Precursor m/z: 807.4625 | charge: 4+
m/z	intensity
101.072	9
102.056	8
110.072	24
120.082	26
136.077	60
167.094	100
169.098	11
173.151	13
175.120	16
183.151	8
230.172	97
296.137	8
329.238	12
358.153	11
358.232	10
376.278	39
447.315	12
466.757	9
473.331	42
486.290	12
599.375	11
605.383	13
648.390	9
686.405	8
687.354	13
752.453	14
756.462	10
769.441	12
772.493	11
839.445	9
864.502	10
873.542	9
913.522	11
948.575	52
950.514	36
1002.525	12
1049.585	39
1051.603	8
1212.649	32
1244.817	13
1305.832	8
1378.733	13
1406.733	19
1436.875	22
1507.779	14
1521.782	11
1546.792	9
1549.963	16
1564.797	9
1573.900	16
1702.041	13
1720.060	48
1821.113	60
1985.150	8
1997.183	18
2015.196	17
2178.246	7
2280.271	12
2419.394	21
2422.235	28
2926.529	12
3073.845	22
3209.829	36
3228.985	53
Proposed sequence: (tmt)-QQLSTYVYH(cam)TGLIMK(tmt)PVFSAAK(tmt) (90%)
Formula: C141[13C]12H243N32[15N]3O38S
Theoretical neutral mass: 3225.8193 Da
Error: +0.5 ppm
Backbone bonds with an ion: 18 of 21
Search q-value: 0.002
Protein's organism: Cupriavidus necator
Measured neutral mass: 3225.821 Da
Assigned peaks:
y1 +K(tmt)	376.278
y2 +A	447.315
y4 +SA	605.383
y5 +F	752.453
y7 +PV	948.575
y8 +K(tmt)	1305.832
y9 +M	1436.875
y10 +I	1549.963
y12 +GL	1720.060
y13 +T	1821.113
y14 +H(cam)	2015.196
y15 +Y	2178.246
b1 +(tmt)-Q	358.232
b2 +Q	486.290
b3 +L	599.375
b4 +S	686.405
b6 +TY	950.514
b7 +V	1049.585
b8 +Y	1212.649
b9 +H(cam)	1406.733
b10 +T	1507.779
b11 +G	1564.797
b12^2 +L	839.445
y12-H2O	1702.041
y14-H2O	1997.183
b5-H2O	769.441
b11-H2O	1546.792
a9	1378.733
int. H(cam)T	296.137
int. YH(cam)	358.153
imm Q	101.072
imm H	110.072
imm F	120.082
imm Y	136.077
intact tag	230.172

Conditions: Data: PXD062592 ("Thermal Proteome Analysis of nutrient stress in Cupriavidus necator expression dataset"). Biological source: Cupriavidus necator H16. Sample conditions: strain: H16; material: cells. Digestion protease: trypsin. Measured on Q Exactive. Peaks come from MaxQuant's processed lists, in which most multiply charged fragments are given as 1+.